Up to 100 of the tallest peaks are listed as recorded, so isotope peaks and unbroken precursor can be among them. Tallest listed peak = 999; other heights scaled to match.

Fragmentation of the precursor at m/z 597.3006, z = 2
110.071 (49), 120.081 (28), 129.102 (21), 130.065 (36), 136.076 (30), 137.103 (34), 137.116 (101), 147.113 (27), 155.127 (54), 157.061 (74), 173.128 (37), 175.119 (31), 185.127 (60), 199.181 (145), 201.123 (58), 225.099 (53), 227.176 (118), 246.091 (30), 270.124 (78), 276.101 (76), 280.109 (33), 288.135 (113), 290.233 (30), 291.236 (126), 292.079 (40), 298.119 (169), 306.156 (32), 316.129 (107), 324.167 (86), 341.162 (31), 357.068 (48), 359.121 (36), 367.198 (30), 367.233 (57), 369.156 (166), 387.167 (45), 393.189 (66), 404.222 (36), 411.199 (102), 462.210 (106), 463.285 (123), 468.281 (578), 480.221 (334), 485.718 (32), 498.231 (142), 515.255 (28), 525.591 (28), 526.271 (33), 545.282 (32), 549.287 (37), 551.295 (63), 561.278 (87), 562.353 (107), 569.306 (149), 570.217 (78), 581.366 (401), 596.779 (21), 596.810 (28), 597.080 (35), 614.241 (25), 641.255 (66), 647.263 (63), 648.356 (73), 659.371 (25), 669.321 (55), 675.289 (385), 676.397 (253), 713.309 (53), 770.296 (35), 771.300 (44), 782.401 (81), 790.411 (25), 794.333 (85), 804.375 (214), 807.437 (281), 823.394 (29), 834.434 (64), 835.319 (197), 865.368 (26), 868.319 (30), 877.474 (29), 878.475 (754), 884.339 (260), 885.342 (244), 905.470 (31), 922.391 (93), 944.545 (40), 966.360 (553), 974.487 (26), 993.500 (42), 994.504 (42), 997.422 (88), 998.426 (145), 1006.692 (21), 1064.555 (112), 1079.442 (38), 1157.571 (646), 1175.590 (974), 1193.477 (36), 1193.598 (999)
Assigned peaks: 155.13 (y1) | 291.24 (y2) | 463.29 (y4) | 562.35 (y5) | 676.40 (y6) | 807.44 (y7) | 404.22 (y7 2+) | 878.48 (y8) | 1064.56 (y9) | 316.13 (b2) | 387.17 (b3) | 137.12 (y1-H2O) | 659.37 (y6-NH3) | 790.41 (y7-NH3) | 298.12 (b2-H2O) | 369.16 (b3-H2O) | 614.24 (b5-H2O) | 713.31 (b6-H2O) | 288.14 (a2) | 1193.60 (p)
Candidate: EWAMNVGDK(+8)K(+8)
Posterior probability: 99%
Not ruled out: none
Mods: a heavy SILAC label on K9 and a heavy SILAC label on K10
Molecular formula: C39[13C]12H80N10[15N]4O16S
Calculated monoisotopic mass: 1192.5881 Da
Intensity explained: 30%
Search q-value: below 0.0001
Protein match: Catechol O-methyltransferase (COMT, P21964)
Observed mass: 1192.587 Da
Order taken from the database: G7-D8

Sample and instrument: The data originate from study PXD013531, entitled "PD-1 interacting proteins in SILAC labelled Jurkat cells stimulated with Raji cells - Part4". The sample is from Homo sapiens. Jurkat-PD-1-OST cells mixed with SILAC heavy (Lys8/Arg10) Raji cells plus SEE, lysed in n-dodecyl-β-maltoside, Strep-Tactin affinity purification, trypsin digestion; Orbitrap Fusion Lumos HCD data-dependent acquisition. The proteins were cleaved with trypsin. Instrument used: Orbitrap Fusion Lumos. The software merged each recognised isotope cluster into one peak at charge 1.